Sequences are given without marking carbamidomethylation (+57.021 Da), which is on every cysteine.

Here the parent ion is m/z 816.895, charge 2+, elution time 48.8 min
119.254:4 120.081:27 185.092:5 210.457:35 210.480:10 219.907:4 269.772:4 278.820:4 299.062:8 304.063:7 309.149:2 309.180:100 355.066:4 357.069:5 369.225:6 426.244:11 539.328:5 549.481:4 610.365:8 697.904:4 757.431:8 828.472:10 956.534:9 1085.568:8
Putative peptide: TESTEEQAFALGPPR
Probability: 0.99
Other candidates: none in contention
Modifications: none
Elemental formula: C70H109N19O26
Explained intensity: 32%
Cleavages seen: 8 of 14
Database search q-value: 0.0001
Measured neutral mass: 1631.775 Da
Interpreted peaks: 369.23 [y3] | 426.24 [y4] | 539.33 [y5] | 610.37 [y6] | 757.43 [y7] | 828.47 [y8] | 956.53 [y9] | 1085.57 [y10] | 120.08 [imm. F]

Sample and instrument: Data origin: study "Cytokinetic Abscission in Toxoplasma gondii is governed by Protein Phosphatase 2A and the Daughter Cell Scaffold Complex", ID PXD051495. The sample was obtained from Toxoplasma gondii. The digesting enzyme was trypsin. Recorded on Q Exactive HF.